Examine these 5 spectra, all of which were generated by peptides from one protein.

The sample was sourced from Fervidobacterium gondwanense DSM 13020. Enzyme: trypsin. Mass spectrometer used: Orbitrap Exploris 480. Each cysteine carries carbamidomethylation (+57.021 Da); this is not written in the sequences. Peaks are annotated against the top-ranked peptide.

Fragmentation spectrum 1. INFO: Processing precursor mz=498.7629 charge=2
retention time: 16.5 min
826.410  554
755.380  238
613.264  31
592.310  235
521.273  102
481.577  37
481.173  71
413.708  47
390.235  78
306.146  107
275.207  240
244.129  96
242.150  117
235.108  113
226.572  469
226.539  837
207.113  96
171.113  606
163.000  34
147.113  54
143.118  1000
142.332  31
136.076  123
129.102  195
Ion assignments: y1 +K at 147.113, y2 +K at 275.207, y3 +D at 390.235, y4 +M at 521.273, y5 +A at 592.310, y6 +Y at 755.380, y7 +A at 826.410, y7++ at 413.708, b2 +AV at 171.113, b3 +A at 242.150, y1-H2O at 129.102, a2 at 143.118, internal AY-CO at 207.113, internal AY at 235.108, internal DK at 244.129, internal AYA at 306.146, internal YAMD at 481.173, Imm-Y at 136.076
Call: AVAYAMDKK (prob. 99%)

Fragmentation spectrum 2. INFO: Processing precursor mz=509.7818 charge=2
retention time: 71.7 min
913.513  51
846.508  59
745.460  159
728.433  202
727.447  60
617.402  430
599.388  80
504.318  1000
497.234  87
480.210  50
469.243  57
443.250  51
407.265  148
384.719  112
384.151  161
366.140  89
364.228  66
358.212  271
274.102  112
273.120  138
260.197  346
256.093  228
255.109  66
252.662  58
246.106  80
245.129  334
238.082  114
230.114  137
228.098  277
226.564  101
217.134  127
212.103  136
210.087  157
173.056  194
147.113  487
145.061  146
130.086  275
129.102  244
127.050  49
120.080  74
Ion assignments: y1 +K at 147.113, y2 +L at 260.197, y3 +F at 407.265, y4 +P at 504.318, y4++ at 252.662, y5 +L at 617.402, y6 +Q at 745.460, y7 +T at 846.508, b2 +DG at 173.056, b3 +T at 274.102, y1-H2O at 129.102, y1-NH3 at 130.086, y6-NH3 at 728.433, b3-H2O at 256.093, b4-H2O at 384.151, b5-H2O at 497.234, a2 at 145.061, a3 at 246.106, internal TQ-H2O at 212.103, internal PF-CO at 217.134, internal TQ at 230.114, internal PF at 245.129, internal LPF at 358.212, Imm-F at 120.080
Call: DGTQLPFLK (prob. 99%)

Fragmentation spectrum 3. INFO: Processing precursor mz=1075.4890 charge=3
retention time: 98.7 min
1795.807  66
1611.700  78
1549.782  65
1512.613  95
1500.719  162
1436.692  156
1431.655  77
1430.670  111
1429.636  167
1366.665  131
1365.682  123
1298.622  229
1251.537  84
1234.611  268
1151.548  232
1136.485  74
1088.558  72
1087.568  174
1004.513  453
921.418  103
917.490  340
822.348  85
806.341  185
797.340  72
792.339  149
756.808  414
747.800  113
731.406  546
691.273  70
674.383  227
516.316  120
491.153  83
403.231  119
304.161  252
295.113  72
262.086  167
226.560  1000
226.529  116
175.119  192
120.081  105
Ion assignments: y1 +R at 175.119, y2 +E at 304.161, y3 +V at 403.231, y4 +L at 516.316, y6 +GT at 674.383, y7 +G at 731.406, y8 +W at 917.490, y9 +S at 1004.513, y10 +M[Oxidation] at 1151.548, y11 +F at 1298.622, y13 +AM at 1500.719, b2 +TC at 262.086, b4 +ND at 491.153, b6 +TV at 691.273, b10 at 1136.485, b14 at 1512.613, b14++ at 756.808, b15 +V at 1611.700, b15++ at 806.341, b17 +IA at 1795.807, y13-CH4SO at 1436.692, y14-CH4SO at 1549.782, b14-H2O++ at 747.800, b15-H2O++ at 797.340, internal FM[Oxidation] at 295.113, Imm-F at 120.081
Call: TCNDTVSKETSSSDVIAMFM[Oxidation]SWGGTLVER (prob. 99%)

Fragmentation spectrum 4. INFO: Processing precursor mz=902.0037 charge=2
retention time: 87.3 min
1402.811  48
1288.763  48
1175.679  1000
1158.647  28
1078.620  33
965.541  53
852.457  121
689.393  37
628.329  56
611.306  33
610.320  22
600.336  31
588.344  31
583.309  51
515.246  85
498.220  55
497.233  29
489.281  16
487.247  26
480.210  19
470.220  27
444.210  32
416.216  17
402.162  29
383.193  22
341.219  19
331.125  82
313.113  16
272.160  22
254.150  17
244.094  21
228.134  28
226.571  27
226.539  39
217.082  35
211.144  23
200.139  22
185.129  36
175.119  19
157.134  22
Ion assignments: y1 +R at 175.119, y4 +NSL at 489.281, y5 +V at 588.344, y6 +T at 689.393, y7 +Y at 852.457, y8 +I at 965.541, y9 +L at 1078.620, y10 +P at 1175.679, y11 +I at 1288.763, y12 +N at 1402.811, b2 +LA at 185.129, b3 +S at 272.160, b5 +EN at 515.246, b6 +I at 628.329, y10-NH3 at 1158.647, b3-H2O at 254.150, b4-H2O at 383.193, b5-H2O at 497.233, b5-NH3 at 498.220, b6-H2O at 610.320, b6-NH3 at 611.306, a2 at 157.134, a5 at 487.247, a6 at 600.336, internal NI-CO at 200.139, internal IP at 211.144, internal SE at 217.082, internal NI at 228.134, internal EN at 244.094, internal SEN-H2O at 313.113, internal SEN at 331.125, internal ASEN at 402.162, internal SENI at 444.210
Call: LASENIPLIYTVNSLR (prob. 99%)

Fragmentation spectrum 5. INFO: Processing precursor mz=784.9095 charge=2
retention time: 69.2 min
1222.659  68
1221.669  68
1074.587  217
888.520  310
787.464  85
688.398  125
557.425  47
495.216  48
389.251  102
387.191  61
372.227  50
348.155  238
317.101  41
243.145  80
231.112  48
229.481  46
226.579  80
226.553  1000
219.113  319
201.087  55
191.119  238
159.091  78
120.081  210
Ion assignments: y3 +NKK at 389.251, y6 +DAI at 688.398, y7 +V at 787.464, y8 +T at 888.520, y9 +W at 1074.587, y10 +F at 1221.669, b2 +FA at 219.113, b3 +E at 348.155, b4 +F at 495.216, y3-NH3 at 372.227, a2 at 191.119, internal AE at 201.087, internal NK at 243.145, Imm-F at 120.081, Imm-W at 159.091
Call: FAEFWTVDAINKK (prob. 99%)

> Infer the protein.
Peptide/nickel transport system substrate-binding protein (SAMN02745226_00411, A0A1M7S0N2).

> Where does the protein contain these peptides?
TCNDTVSKETSSSDVIAMFMSWGGTLVER (44-72), FAEFWTVDAINKK (195-207), DGTQLPFLK (240-248), AVAYAMDKK (329-337), LASENIPLIYTVNSLR (532-547).

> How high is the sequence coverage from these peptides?
Covered residues: 76/577 (13%).